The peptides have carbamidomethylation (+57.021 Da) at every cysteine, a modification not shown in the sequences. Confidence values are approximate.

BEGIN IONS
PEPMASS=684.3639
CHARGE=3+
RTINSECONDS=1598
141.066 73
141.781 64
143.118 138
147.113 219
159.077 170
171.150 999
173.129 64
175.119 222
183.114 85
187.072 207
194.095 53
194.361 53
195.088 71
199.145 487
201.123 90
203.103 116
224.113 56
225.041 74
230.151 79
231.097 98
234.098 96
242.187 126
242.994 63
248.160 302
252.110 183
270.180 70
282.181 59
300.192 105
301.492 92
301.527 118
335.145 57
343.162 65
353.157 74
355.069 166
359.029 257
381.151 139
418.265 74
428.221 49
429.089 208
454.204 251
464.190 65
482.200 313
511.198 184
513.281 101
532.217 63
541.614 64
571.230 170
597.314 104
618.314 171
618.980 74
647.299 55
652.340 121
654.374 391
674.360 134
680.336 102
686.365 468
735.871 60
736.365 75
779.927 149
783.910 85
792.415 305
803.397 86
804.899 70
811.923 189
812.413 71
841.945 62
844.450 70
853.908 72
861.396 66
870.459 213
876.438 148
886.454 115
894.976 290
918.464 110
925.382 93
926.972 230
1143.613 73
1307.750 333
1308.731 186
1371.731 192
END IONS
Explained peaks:
* 147.11 = y1
* 248.16 = y2
* 418.27 = y4
* 1371.73 = y13
* 811.92 = y16^2
* 876.44 = y17^2
* 926.97 = y18^2
* 618.31 = y18^3
* 199.15 = b2
* 300.19 = b3
* 680.34 = b7
* 230.15 = y2-18
* 201.12 = y4-17^2
* 1307.75 = y13-64
* 779.93 = y16-64^2
* 844.45 = y17-64^2
* 894.98 = y18-64^2
* 918.46 = y18-17^2
* 282.18 = b3-18
* 171.15 = a2
* 652.34 = a7
* 252.11 = int GGH
* 381.15 = int EGGH
Top hit: VVTEGGHPASGRPQLM(ox)GITK (probable)
Formula: C87H147N27O28S | Protein: DNA-directed RNA polymerase subunit beta' (rpoC, A0ABY6I9X6) | Order not fixed by the main ion series: G5-H7, P8-M16, G17-I18

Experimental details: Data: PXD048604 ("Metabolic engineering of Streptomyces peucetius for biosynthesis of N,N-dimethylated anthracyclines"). The sample was sourced from Streptomyces peucetius subsp. caesius. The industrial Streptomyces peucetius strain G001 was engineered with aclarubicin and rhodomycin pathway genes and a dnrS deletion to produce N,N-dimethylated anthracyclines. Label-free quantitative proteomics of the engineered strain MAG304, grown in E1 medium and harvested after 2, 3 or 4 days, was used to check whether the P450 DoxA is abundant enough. The peptides result from digestion with trypsin. Peptides were fragmented with HCD and the spectra were recorded on Q Exactive HF.